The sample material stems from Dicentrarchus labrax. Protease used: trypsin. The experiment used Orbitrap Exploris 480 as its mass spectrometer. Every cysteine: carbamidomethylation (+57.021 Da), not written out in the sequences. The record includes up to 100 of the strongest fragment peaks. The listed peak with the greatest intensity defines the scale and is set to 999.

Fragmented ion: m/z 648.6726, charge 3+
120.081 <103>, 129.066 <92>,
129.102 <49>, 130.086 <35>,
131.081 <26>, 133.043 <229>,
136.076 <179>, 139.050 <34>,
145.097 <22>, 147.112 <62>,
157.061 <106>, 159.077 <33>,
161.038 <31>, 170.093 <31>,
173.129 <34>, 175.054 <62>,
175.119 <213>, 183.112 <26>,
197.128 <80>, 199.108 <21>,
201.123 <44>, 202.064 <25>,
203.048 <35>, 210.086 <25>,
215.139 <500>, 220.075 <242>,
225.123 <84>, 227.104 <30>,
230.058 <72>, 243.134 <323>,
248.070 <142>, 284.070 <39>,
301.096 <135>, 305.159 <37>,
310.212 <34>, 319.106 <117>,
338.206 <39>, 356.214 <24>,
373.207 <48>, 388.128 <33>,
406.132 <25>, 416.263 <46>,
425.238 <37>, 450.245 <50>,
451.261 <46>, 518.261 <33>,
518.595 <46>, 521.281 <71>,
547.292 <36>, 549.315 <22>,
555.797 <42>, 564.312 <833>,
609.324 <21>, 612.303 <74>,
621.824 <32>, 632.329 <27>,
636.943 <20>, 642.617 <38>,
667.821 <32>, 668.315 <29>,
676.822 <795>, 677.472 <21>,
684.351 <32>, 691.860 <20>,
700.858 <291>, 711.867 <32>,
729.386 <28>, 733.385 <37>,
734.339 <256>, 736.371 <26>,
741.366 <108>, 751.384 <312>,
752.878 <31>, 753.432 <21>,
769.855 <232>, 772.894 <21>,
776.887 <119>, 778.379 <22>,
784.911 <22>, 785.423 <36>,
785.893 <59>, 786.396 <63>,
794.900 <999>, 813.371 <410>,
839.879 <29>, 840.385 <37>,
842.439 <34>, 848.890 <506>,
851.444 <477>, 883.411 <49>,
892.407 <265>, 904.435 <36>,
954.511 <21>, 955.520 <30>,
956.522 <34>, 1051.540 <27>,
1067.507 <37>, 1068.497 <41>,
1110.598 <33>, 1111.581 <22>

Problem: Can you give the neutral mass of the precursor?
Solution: It is 1942.996 Da, since (m/z − 1.00728) × 3 gives that value.

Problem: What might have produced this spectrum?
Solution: ELISTTGDPERISELQR - 99%

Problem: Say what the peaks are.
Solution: y1 at 175.119, y3 at 416.263, y5 at 632.329, y6^2 at 373.207, y7^2 at 451.261, y9^2 at 564.312, y10^2 at 621.824, y12^2 at 700.858, y13^2 at 751.384, y14^2 at 794.900, y15^2 at 851.444, b2 at 243.134, b3 at 356.214, y9-NH3 at 1110.598, y9-NH3^2 at 555.797, y12-H2O^2 at 691.860, y14-H2O^2 at 785.893, y14-NH3^2 at 786.396, y15-H2O^2 at 842.439, b2-H2O at 225.123, b3-H2O at 338.206, b4-H2O at 425.238, b7-H2O at 684.351, a2 at 215.139, int TG-CO at 131.081, int TG at 159.077, int IS-CO at 173.129, int IS-H2O at 183.112, int PE-CO at 199.108, int IS at 201.123, int PE at 227.104
Likely also present: CSASADERYYGYAGAFR (3+), giving b2 at 248.070, b3 at 319.106, y4 at 450.245, y5 at 521.281, y7 at 741.366, y8 at 904.435